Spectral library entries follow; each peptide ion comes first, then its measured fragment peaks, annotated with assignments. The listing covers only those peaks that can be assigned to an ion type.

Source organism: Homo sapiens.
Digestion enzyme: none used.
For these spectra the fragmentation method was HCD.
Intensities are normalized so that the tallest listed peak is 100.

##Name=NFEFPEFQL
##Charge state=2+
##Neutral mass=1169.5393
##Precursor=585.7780
120.081 <100.00> [immonium F]
132.102 <14.64> [y1]
199.108 <6.06> [PE-CO internal]
227.103 <37.16> [PE internal]
234.124 <38.28> [a2]
242.151 <28.64> [y2-H2O]
243.133 <24.72> [y2-NH3]
245.093 <8.63> [b2-NH3]
245.130 <6.47> [FP internal]
259.108 <6.05> [FE-H2O internal]
260.160 <10.94> [y2]
262.119 <59.81> [b2]
276.134 <25.51> [FQ internal]
277.119 <7.73> [FE internal]
390.204 <8.03> [y3-NH3]
391.160 <60.45> [b3]
502.229 <17.42> [PEFQ internal]
538.227 <29.49> [b4]
633.323 <14.61> [y5]
635.285 <8.40> [b5]
764.325 <15.23> [b6]
END
Confidence: near certain

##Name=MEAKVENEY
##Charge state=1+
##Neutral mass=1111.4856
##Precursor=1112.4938
261.090 <66.31> [b2]
332.129 <55.28> [b3]
541.280 <58.04> [b5-H2O]
559.293 <100.00> [b5]
688.335 <32.98> [b6]
852.409 <18.20> [y7]
931.411 <20.98> [b8]
END
Confidence: near certain

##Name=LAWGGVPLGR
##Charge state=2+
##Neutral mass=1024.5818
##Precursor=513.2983
157.134 <15.27> [a2]
159.092 <73.10> [immonium W]
185.128 <13.02> [b2]
258.123 <5.49> [AW internal]
301.129 <9.91> [WGG internal]
412.725 <29.22> [y8-NH3^2+]
421.242 <6.58> [y8^2+]
425.253 <7.60> [y4-NH3]
442.278 <61.82> [y4]
541.346 <6.20> [y5]
598.369 <26.39> [y6]
655.389 <100.00> [y7]
841.474 <45.85> [y8]
912.502 <11.29> [y9]
END
Confidence: near certain

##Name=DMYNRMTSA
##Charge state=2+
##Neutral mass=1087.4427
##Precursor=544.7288
136.076 <36.57> [immonium Y]
159.076 <3.66> [y2-H2O]
161.092 <2.56> [TS-CO internal]
171.077 <54.44> [TS-H2O internal]
177.087 <30.79> [y2]
189.087 <5.69> [TS internal]
219.080 <69.48> [a2]
247.074 <18.87> [b2]
278.135 <2.67> [y3]
434.217 <4.06> [YNR internal]
565.274 <11.33> [y5]
679.319 <37.50> [y6]
783.327 <5.46> [a6]
811.315 <9.89> [b6]
824.371 <4.01> [y7-H2O]
825.362 <9.17> [y7-NH3]
842.382 <100.00> [y7]
894.366 <4.57> [b7-H2O]
912.372 <15.95> [b7]
999.393 <3.10> [b8]
END
Confidence: near certain

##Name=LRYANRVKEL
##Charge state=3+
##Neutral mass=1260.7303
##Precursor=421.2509
132.102 <27.87> [y1]
136.076 <23.00> [immonium Y]
243.135 <15.02> [y2-H2O]
253.165 <22.02> [b2-NH3]
270.193 <8.52> [b2]
387.724 <27.76> [b6^2+]
415.242 <12.10> [y7^2+]
437.259 <15.41> [b7^2+]
501.306 <66.63> [b8^2+]
557.319 <9.44> [b9-NH3^2+]
565.829 <27.89> [b9^2+]
566.319 <39.88> [y9-NH3^2+]
574.830 <100.00> [y9^2+]
END
Confidence: near certain